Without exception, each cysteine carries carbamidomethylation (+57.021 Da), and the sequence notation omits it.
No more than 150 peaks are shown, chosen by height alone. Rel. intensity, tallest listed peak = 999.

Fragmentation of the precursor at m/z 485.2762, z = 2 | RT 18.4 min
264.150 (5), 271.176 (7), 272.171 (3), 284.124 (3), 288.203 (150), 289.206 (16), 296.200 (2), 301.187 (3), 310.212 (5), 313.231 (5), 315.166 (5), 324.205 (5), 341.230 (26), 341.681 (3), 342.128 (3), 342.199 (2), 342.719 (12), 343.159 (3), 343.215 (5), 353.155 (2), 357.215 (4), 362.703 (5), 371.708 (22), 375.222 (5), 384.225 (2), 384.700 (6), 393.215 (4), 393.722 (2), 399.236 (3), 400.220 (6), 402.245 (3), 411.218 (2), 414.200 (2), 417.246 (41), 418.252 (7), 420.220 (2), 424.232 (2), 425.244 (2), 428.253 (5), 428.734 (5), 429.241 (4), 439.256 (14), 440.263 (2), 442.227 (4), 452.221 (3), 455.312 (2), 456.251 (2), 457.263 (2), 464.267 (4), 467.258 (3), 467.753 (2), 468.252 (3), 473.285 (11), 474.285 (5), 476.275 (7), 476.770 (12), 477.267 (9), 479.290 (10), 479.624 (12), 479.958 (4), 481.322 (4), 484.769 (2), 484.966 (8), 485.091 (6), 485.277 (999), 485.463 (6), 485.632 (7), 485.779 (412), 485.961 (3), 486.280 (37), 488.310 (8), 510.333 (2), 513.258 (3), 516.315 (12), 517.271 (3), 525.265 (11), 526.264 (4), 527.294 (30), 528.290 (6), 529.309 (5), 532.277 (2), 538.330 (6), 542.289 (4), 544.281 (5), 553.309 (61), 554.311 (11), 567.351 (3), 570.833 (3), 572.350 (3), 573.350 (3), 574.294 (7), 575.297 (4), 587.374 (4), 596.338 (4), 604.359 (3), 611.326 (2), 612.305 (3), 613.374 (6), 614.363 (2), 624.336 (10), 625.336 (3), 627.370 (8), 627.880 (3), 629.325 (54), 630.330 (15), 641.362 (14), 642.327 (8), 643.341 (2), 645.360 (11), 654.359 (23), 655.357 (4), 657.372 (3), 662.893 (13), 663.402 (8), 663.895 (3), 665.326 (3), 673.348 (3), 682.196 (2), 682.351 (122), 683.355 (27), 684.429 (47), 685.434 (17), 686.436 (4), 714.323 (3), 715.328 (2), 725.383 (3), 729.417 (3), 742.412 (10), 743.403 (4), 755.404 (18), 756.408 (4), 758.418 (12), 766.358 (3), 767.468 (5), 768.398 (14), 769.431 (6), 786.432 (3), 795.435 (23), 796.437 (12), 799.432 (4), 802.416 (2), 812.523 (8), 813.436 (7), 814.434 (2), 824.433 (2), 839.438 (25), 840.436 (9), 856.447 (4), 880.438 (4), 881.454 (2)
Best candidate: IARPDEIR, 99%
Elemental formula: C41H72N14O13 | Monoisotopic mass: 968.5403 Da | Error: -2.6 ppm | Share of listed intensity explained: 76% | Bond coverage: 7 of 7 | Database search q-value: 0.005 | Source protein: Acetyl-coenzyme A synthetase (acsA, Q1D984) | Location: 603-610 | Taxon: Myxococcus xanthus | Precursor neutral mass: 968.538 Da | Specificity: one end was not made by the enzyme
What each peak is:
m/z 271.176: y2-NH3
m/z 288.203: y2
m/z 289.206: y2 M+1
m/z 313.231: a3
m/z 315.166: y5(2+)
m/z 324.205: b3-NH3
m/z 341.230: b3
m/z 341.681: b6(2+)
m/z 342.128: int. PDE
m/z 384.700: y6-NH3(2+)
m/z 393.215: y6(2+)
m/z 399.236: y3-H2O
m/z 400.220: y3-NH3
m/z 417.246: y3
m/z 418.252: y3 M+1
m/z 420.220: y7-NH3(2+)
m/z 428.734: y7(2+)
m/z 476.275: p-H2O(2+)
m/z 485.277: p(2+)
m/z 485.779: p(2+) M+1
m/z 486.280: p(2+) M+2
m/z 532.277: y4
m/z 553.309: b5
m/z 554.311: b5 M+1
m/z 629.325: y5
m/z 630.330: y5 M+1
m/z 654.359: a6
m/z 655.357: a6 M+1
m/z 665.326: b6-NH3
m/z 682.351: b6
m/z 683.355: b6 M+1
m/z 768.398: y6-NH3
m/z 795.435: b7
m/z 796.437: b7 M+1
m/z 839.438: y7-NH3
m/z 840.436: y7-NH3 M+1

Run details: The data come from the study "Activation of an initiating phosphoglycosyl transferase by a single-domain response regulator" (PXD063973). Taxon: Myxococcus xanthus DK 1622. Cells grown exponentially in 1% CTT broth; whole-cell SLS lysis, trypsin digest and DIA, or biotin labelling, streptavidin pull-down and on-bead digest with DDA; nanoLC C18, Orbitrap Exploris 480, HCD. Experimental condition: strain: DK1622 background; material: cells. Proteins were subjected to digestion with trypsin. Fragmentation: HCD; instrument: Orbitrap Exploris 480.